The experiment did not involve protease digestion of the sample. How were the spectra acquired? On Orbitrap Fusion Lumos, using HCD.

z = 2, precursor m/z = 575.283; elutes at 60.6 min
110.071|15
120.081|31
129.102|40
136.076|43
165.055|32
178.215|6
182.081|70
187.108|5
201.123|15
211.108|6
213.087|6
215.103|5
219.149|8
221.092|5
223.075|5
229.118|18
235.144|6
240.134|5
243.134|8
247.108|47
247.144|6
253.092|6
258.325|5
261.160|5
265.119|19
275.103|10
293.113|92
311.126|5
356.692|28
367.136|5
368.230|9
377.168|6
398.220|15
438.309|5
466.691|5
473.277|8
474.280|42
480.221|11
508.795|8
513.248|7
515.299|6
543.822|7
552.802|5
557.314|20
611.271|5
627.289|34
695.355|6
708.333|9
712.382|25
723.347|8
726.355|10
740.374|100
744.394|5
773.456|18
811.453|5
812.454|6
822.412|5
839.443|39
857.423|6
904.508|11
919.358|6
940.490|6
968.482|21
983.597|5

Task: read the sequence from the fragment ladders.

The precursor sits at m/z 575.283 with charge 2+, so the neutral mass is 1148.551 Da.

Reading from the N-terminal end, the b series starts at a proton (1.007):
b2 261.160: +260.153 = possibly F + L/I
b3 398.220: +137.060 = H
b4 513.248: +115.028 = D
b5 627.289: +114.041 = N
b6 740.374: +113.085 = L/I
b7 839.443: +99.069 = V
b8 968.482: +129.039 = E
(MH+ - H2O) less the final b ion: 163.07 = Y

That gives <gap 260.153>HDNLVEY; these steps do not settle the rest. Leu and Ile weigh the same, so both are written L.

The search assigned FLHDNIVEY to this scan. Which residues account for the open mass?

Gap 260.153 -> FL (260.152)
The whole peptide comes to 1148.550 Da, against 1148.551 measured.

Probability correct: 99%
Assignments:
| m/z | ion |
|---|---|
| 740.374 | b6 |
| 293.113 | y2-H2O |
| 182.081 | y1 |
| 136.076 | imm Y |
| 839.443 | b7 |
| 627.289 | b5 |
| 120.081 | imm F |
| 712.382 | a6 |
| 968.482 | b8 |
| 229.118 | internal-VE |
| 110.071 | imm H |
| 201.123 | internal-VE-CO |
| 398.220 | b3 |
| 480.221 | internal-LHDN |
| 723.347 | b6-NH3 |
| 513.248 | b4 |
| 211.108 | internal-VE-H2O |
| 253.092 | internal-HD |
| 940.490 | a8 |
| 311.126 | y2 |
| 822.412 | b7-NH3 |
| 367.136 | internal-HDN |
| 261.160 | b2 |